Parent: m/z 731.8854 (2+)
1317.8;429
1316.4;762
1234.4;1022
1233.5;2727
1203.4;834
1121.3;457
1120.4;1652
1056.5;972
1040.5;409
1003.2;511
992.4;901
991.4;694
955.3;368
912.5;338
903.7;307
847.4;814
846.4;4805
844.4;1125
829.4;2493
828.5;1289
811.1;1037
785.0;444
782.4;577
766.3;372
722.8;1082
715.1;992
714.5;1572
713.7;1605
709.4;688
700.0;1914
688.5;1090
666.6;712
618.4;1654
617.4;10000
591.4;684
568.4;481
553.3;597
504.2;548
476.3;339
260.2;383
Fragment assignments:
y2 +IK 260.2
y7 844.4
y8 +M[Oxidation] 991.4
y9 +E 1120.4
y10 +L 1233.5
b7 846.4
b9 +PL 1056.5
b10 +M[Oxidation] 1203.4
b11 +I 1316.4
b6-18 715.1
b7-18 828.5
b7-17 829.4
y5 or y10(2+) 617.4
precursor-18(2+) 722.8
b7 13C 847.4
y9 13C 1121.3
y10 13C 1234.4
Candidate: TQLEM[Oxidation]NLPLM[Oxidation]IK
How sure: 99%
Modified residues: oxidation on M5 and oxidation on M10
Chemical formula: C63H111N15O20S2
Monoisotopic mass: 1461.7571 Da
Matched intensity: 65%
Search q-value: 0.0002
Source protein: Nesprin-2 (SYNE2, Q8WXH0)
Protein positions: 665-676
Species: Homo sapiens
Observed mass: 1461.756 Da
Order not fixed by the main ion series: T1-Q2, N6-L7, P8-L9

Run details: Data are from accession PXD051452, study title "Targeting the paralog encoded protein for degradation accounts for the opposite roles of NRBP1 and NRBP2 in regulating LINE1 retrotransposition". Taxon: Homo sapiens. The sample: strain: MCF-7; material: cells; extract: immunoprecipitate, in-gel trypsin digest. Peptides were produced with trypsin as the protease. Fragment tolerance: 0.5 m/z.